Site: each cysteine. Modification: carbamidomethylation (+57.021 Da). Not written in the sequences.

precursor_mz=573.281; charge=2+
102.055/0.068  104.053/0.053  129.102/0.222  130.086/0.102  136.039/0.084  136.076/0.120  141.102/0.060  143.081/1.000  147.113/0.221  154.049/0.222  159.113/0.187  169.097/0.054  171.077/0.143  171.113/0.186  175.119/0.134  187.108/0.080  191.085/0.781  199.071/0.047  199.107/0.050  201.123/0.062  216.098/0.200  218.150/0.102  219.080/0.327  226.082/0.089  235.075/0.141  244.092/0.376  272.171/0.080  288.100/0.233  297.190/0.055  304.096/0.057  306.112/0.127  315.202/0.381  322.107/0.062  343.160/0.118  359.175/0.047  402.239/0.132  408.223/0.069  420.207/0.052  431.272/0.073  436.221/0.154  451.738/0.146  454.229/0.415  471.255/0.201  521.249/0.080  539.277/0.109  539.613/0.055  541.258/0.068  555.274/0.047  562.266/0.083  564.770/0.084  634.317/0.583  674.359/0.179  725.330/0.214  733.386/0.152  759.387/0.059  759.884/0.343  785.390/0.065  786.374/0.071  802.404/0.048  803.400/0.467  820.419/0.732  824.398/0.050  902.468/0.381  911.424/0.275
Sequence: NEVENEQKR - 99%
Modified residues: none; Monoisotopic mass: 1144.5473 Da; Cleavages seen: 5 of 8; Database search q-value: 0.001; Peptide ends: one end was not made by the enzyme
Interpreted peaks: imm E 102.055, y1 175.119, a2 216.098, b2-H2O 226.082, b2 244.092, b3 343.160, y3 431.272, y7++ 451.738, parent-NH3++ 564.770, y5 674.359, y6-H2O 785.390, y6-NH3 786.374, y6 803.400, y7 902.468

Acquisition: The sample was sourced from Mus musculus. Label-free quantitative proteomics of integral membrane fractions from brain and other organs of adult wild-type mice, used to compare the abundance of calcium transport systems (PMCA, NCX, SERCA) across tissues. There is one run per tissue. The enzyme used for digestion was trypsin.